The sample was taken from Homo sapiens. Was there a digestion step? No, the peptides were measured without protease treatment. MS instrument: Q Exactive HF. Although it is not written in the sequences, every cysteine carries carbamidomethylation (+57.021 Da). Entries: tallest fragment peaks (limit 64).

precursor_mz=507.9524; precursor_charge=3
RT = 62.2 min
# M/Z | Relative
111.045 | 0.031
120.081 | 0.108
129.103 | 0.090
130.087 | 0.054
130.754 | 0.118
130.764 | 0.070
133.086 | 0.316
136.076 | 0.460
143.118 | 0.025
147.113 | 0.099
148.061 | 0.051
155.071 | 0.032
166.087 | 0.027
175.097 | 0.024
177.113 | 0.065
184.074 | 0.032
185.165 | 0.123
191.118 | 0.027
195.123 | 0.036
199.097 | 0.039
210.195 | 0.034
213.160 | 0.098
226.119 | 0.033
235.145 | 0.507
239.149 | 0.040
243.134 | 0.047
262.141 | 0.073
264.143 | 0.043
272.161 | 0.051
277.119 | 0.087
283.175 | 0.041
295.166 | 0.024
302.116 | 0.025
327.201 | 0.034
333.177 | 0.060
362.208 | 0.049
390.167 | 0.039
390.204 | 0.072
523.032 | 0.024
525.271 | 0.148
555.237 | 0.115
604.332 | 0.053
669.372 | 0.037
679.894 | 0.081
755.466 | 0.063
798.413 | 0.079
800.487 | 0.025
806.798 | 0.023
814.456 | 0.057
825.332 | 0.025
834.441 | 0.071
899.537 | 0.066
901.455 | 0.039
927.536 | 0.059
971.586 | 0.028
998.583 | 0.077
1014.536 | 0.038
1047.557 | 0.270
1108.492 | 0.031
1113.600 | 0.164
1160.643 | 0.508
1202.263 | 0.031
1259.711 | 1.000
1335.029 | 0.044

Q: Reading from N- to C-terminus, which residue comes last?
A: Lysine (K)

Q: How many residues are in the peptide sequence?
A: Number of residues: 14.

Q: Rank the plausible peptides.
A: YVVLGRPGFSIADK
Probability: 0.99
Runners-up: none in contention

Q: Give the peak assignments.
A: 120.081 [imm. F], 129.103 [y1-H2O], 130.087 [y1-NH3], 136.076 [imm. Y], 147.113 [y1], 185.165 [internal-VL-CO], 213.160 [internal-VL], 235.145 [a2], 262.141 [y2], 272.161 [internal-SIA], 333.177 [y3], 362.208 [b3], 679.894 [y13++], 834.441 [y8], 1047.557 [y10], 1160.643 [y11], 1259.711 [y12]